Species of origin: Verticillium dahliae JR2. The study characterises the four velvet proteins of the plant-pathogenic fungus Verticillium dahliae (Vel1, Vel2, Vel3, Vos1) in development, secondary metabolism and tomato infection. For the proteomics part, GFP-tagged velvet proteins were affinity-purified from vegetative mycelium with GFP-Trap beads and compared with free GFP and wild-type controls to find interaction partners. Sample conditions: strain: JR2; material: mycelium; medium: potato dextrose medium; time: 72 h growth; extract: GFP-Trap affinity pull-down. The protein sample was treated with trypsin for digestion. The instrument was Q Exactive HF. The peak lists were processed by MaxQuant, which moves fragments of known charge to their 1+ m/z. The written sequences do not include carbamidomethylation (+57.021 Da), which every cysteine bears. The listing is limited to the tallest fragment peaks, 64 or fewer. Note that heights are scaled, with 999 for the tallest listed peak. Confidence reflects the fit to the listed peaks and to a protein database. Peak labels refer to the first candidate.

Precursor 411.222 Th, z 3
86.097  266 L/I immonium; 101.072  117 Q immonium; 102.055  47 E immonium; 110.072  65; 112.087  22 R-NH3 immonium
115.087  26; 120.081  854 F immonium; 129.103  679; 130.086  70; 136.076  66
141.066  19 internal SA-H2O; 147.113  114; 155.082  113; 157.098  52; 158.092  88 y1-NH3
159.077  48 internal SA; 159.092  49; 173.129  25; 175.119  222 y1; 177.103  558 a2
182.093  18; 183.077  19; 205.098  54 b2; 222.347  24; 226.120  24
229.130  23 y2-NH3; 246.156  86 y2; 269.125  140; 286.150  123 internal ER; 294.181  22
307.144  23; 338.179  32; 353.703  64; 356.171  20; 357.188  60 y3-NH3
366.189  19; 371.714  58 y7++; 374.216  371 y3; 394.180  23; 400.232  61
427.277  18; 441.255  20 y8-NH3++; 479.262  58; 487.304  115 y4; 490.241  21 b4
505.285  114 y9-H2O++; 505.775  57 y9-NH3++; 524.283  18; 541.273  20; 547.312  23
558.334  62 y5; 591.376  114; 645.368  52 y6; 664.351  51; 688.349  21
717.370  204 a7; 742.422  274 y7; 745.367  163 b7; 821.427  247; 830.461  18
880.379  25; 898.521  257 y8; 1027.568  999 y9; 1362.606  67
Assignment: GFERPSAIQAR - almost certain, 99%
PTMs: none
Theoretical neutral mass: 1230.6469 Da
Bond coverage: 9 of 10
Protein's organism: Verticillium dahliae
Observed mass: 1230.644 Da
Residues the ladder does not order: G1-F2